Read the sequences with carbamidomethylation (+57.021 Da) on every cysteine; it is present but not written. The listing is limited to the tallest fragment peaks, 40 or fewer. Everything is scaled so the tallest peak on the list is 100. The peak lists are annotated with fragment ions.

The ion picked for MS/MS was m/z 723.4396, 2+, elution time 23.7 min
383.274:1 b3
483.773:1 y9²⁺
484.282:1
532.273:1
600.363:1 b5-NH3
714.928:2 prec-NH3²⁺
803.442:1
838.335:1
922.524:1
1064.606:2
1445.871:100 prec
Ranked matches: {"LLRPHAVVVNTAR": "possible, 60%", "anything else": "possible, 40%"}

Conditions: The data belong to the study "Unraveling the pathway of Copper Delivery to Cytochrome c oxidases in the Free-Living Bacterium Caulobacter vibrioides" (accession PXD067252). Sample organism: Caulobacter vibrioides NA1000. Sample conditions: strain: NA1000; material: whole cells. The enzyme used for digestion was trypsin. Analysis was carried out on timsTOF Pro.